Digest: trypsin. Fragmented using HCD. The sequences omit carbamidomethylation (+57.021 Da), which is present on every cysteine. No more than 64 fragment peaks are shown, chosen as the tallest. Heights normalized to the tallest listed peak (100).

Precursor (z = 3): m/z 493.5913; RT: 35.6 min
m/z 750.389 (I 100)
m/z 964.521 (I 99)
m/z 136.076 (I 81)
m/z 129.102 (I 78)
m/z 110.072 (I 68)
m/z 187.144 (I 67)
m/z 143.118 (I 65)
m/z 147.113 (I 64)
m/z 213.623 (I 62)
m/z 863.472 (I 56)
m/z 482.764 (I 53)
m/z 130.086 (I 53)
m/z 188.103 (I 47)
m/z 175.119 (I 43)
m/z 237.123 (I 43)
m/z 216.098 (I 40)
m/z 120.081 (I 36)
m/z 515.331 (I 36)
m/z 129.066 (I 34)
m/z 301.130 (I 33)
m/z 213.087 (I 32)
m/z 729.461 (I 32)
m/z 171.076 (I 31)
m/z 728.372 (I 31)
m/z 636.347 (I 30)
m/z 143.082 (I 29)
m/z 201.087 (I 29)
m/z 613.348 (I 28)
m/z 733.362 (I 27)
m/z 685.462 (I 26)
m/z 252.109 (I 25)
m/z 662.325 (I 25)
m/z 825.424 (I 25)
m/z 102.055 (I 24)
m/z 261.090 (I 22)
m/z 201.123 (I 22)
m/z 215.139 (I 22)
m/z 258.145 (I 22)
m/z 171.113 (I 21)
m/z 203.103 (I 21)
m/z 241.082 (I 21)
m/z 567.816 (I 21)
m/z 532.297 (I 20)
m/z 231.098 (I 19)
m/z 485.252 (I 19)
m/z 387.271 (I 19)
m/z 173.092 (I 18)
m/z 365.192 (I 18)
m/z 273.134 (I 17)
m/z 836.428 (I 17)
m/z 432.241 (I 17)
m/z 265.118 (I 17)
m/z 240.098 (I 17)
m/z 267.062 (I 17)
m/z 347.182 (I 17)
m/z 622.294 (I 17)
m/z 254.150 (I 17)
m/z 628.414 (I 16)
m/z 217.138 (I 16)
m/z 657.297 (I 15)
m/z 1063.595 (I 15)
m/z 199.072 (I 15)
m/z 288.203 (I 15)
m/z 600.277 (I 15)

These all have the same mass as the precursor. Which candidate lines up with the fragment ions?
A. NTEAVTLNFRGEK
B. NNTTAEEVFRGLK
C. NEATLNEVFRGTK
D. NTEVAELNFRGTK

A
For the b and y ions, the match counts are 11 for A, 1 for B, 3 for C and 5 for D.

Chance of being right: 99%
Fragment matches:
750.389 y6
964.521 y8
129.102 y1-H2O
147.113 y1
863.472 y7
482.764 y8++
130.086 y1-NH3
188.103 a2
216.098 b2
120.081 imm F
636.347 y5
733.362 y6-NH3
102.055 imm E
258.145 y2-H2O
567.816 y10++
532.297 y9++
432.241 y7++
1063.595 y9
199.072 b2-NH3